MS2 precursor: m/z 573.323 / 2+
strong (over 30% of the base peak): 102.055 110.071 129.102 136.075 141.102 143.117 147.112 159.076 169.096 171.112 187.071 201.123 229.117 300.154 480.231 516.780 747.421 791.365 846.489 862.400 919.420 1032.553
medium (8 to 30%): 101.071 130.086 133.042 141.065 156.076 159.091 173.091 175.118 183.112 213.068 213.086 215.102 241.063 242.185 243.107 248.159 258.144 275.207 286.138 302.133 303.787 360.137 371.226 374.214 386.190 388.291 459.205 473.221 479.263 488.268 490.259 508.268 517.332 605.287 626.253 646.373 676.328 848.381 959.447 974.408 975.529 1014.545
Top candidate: LGEVTEELKK
Probability: 0.99
Modifications: none
Theoretical neutral mass: 1144.6340 Da
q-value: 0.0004
Observed mass: 1144.631 Da
Labelled peaks:
mz,ion
102.055,imm. E
129.102,y1-H2O
130.086,y1-NH3
143.117,a2
147.112,y1
171.112,b2
275.207,y2
286.138,internal-GEV
300.154,b3
360.137,internal-TEE
371.226,internal-ELK
374.214,y6++
388.291,y3
459.205,internal-EVTE
473.221,internal-TEEL
479.263,y8-H2O++
488.268,y8++
508.268,y9-NH3++
516.780,y9++
517.332,y4
646.373,y5
747.421,y6
846.489,y7
975.529,y8
1014.545,y9-H2O
1032.553,y9

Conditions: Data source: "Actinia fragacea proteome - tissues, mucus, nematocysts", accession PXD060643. The sample material stems from Actinia fragacea. Sample details: extract: SDT buffer protein extract, trypsin digest. Proteins were cut into peptides with trypsin. Fragment spectra were generated by HCD and measured on Q Exactive HF.